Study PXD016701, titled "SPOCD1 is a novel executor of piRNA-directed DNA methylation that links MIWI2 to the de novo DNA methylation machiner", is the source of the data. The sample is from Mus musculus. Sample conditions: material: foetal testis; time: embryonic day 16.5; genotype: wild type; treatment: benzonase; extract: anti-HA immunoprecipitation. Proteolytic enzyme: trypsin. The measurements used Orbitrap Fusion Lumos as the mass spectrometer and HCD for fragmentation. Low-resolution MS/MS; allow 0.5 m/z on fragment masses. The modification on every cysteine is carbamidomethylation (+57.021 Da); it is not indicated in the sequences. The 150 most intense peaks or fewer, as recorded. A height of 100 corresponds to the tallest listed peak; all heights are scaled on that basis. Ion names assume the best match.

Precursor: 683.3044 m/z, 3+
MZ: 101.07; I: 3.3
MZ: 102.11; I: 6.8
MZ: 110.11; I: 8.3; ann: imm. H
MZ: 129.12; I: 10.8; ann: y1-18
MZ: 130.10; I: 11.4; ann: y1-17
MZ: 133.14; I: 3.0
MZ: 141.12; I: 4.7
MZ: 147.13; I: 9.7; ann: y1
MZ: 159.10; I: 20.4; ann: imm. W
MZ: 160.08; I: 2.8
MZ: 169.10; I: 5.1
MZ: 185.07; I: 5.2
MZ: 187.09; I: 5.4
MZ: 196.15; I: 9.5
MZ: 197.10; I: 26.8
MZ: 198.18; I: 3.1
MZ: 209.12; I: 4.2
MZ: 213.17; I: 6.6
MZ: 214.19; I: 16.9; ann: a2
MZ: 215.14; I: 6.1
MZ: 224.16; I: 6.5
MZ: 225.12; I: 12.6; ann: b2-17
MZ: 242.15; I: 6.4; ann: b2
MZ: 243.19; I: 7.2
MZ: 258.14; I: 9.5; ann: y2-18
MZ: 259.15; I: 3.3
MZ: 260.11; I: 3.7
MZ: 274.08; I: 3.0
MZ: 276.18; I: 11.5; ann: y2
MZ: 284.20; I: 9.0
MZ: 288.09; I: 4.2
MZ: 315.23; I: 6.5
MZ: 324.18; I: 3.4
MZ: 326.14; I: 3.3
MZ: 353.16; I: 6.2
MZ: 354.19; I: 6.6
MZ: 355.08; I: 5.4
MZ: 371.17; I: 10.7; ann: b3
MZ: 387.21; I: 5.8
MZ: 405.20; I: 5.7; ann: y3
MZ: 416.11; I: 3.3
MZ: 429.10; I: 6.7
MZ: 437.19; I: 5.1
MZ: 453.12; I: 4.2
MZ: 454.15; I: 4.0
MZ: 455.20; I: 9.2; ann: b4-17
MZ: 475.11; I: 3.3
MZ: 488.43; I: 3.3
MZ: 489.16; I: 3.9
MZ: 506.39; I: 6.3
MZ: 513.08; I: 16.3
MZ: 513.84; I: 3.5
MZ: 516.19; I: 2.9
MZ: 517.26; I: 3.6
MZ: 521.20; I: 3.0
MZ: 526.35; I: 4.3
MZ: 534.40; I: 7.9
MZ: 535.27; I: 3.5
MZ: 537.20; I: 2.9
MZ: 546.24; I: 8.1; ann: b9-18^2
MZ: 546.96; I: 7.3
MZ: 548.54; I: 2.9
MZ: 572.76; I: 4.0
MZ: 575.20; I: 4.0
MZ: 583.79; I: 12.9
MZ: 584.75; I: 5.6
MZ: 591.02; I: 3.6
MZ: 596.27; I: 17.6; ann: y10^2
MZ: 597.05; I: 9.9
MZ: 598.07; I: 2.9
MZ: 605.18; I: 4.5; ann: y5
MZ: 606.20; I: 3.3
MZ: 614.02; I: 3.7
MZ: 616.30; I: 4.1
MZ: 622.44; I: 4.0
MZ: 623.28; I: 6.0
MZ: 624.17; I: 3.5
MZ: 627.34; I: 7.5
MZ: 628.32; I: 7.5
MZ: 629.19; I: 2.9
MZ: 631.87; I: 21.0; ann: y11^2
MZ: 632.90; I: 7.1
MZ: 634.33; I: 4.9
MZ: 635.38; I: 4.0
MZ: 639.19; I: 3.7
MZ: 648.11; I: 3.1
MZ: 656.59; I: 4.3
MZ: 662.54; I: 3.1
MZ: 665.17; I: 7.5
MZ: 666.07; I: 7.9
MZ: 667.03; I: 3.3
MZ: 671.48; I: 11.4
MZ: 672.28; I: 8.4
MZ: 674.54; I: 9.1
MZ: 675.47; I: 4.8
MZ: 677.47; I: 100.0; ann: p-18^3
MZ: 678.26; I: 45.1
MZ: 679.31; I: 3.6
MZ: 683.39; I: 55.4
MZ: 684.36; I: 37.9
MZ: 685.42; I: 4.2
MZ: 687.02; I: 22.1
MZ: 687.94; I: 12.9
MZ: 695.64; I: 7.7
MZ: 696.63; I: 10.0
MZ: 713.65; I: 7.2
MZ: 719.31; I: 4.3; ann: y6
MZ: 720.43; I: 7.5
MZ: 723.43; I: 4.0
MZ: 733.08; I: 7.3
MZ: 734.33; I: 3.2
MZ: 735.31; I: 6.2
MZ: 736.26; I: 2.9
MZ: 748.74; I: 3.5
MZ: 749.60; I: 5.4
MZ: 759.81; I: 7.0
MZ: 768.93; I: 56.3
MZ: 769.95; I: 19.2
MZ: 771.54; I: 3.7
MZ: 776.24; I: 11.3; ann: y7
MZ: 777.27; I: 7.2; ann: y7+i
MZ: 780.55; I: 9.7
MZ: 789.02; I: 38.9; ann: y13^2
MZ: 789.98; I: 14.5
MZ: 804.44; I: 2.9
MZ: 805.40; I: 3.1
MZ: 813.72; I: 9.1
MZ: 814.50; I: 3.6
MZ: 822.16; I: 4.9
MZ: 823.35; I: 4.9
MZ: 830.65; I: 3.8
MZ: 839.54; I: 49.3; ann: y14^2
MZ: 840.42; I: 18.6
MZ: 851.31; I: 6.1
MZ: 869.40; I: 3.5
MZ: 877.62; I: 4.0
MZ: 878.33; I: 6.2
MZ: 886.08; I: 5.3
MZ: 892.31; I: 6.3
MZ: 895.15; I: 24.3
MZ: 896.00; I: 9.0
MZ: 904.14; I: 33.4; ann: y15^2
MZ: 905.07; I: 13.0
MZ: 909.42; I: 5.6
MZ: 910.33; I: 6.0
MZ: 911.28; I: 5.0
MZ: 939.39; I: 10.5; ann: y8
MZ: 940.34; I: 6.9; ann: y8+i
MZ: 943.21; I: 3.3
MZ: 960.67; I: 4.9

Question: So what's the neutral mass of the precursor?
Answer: Taking the proton mass 1.00728 off the m/z and then multiplying by 3 gives 2046.891 Da.

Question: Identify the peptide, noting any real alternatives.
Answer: QLETWQAHDYGNAEEEK (99%)